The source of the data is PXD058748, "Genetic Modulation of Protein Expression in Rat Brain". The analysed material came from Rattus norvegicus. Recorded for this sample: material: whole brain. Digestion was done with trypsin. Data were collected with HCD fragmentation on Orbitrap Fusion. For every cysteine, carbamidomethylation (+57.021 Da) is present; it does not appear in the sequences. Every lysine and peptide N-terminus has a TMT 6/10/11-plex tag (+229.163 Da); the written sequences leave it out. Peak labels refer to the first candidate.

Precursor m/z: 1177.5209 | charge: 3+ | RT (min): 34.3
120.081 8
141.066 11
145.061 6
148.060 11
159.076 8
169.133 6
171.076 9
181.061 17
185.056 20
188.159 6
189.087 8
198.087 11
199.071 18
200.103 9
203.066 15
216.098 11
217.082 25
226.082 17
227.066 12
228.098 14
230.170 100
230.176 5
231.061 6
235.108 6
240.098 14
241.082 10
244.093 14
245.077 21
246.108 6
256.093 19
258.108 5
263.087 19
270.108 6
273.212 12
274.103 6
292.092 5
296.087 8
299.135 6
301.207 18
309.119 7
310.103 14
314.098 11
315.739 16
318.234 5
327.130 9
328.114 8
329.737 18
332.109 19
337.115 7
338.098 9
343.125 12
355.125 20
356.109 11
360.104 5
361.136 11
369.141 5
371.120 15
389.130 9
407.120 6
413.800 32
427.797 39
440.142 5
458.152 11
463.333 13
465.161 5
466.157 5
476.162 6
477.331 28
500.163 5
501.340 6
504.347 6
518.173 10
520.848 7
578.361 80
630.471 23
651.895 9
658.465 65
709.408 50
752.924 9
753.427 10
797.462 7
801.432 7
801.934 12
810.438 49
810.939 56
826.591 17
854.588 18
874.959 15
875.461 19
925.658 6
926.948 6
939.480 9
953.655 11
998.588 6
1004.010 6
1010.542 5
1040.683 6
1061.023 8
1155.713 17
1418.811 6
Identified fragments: 148.060 = y1 +E, 263.087 = y2 +D, 301.207 = b1 +A, 658.465 = b2 +K, 329.737 = b2^2, 854.588 = b4 +PV, 427.797 = b4^2, 953.655 = b5 +V, 477.331 = b5^2, 1040.683 = b6 +S, 520.848 = b6^2, 1155.713 = b7 +D, 578.361 = b7^2, 651.895 = b8^2 +F, 709.408 = b9^2 +D, 752.924 = b10^2 +S, 810.438 = b11^2 +D, 874.959 = b12^2 +E, 939.480 = b13^2 +E, 1061.023 = b15^2 +QD, 245.077 = y2-18, 360.104 = y3-18, 518.173 = y5-18, 801.432 = b11-18^2, 273.212 = a1, 630.471 = a2, 826.591 = a4, 925.658 = a5, 141.066 = internal-AS-18, 145.061 = internal-SG, 159.076 = internal-AS, 185.056 = internal-SD-18, 189.087 = internal-SE-28, 198.087 = internal-QS-18, 199.071 = internal-SE-18, 203.066 = internal-SD, 216.098 = internal-QS, 217.082 = internal-SE, 228.098 = internal-SGT-18, 231.061 = internal-DD, 240.098 = internal-EQ-18, 244.093 = internal-QD, 246.108 = internal-SGT, 256.093 = internal-GTD-18, 258.108 = internal-EQ, 274.103 = internal-GTD, 314.098 = internal-SDE-18, 332.109 = internal-SDE, 361.136 = internal-SGTD, 389.130 = internal-GTDD, 465.161 = internal-SDFD, 120.081 = immonium F, 230.170 = intact tag, 753.427 = b10^2 M+1, 801.934 = b11-18^2 M+1, 810.939 = b11^2 M+1, 875.461 = b12^2 M+1
First choice: AKPVVSDFDSDEEQDENEQSEASGTDDE
Confidence: 0.99
Mods: only the fixed ones; Formula: C138[13C]8H222N34[15N]2O65; Precursor mass error: +0.8 ppm; Explained intensity: 73%; Cleavages seen: 15 of 27